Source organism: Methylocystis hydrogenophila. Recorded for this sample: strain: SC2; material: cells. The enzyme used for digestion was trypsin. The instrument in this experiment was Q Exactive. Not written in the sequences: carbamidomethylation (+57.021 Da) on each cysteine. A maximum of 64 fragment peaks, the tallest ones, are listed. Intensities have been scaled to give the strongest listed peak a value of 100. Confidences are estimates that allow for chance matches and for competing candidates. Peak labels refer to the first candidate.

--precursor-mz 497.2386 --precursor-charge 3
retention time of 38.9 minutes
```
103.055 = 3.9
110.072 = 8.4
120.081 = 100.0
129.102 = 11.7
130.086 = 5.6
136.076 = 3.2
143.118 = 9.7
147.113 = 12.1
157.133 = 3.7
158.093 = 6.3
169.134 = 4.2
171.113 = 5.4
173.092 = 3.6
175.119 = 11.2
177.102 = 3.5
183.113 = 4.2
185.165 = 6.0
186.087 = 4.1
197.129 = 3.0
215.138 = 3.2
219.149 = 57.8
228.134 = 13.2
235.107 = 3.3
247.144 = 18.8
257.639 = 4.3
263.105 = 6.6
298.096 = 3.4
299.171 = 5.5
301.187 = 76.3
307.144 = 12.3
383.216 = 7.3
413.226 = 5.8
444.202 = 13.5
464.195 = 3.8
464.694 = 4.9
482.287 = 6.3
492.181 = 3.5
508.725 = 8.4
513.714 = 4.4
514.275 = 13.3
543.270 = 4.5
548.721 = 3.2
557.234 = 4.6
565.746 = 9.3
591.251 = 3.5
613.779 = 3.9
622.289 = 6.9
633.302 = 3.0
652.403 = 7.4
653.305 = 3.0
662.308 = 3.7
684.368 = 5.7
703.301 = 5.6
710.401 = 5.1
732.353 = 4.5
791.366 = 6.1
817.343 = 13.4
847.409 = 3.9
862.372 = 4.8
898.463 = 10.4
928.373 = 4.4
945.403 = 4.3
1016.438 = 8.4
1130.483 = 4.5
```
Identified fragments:
- 147.113: y1
- 307.144: y2
- 444.202: y3
- 543.270: y4
- 703.301: y5
- 817.343: y6
- 945.403: y7
- 1016.438: y8
- 508.725: y8(2+)
- 1130.483: y9
- 565.746: y9(2+)
- 622.289: y10(2+)
- 247.144: b2
- 129.102: y1-H2O
- 130.086: y1-NH3
- 928.373: y7-NH3
- 464.694: y7-NH3(2+)
- 557.234: y9-NH3(2+)
- 613.779: y10-NH3(2+)
- 219.149: a2
- 158.093: int. NA-CO
- 186.087: int. NA
- 228.134: int. IN
- 298.096: int. HC
- 299.171: int. INA
- 110.072: Imm-H
- 120.081: Imm-F
Leading candidate: FVINAQNCVHCK - secure
PTMs: only the fixed ones | Chemical formula: C63H100N20O18S2 | Explained intensity: 57% | Bonds covered: 10 of 11 | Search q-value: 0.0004 | Observed mass: 1488.694 Da | Residues whose order the peaks leave open: F1-V2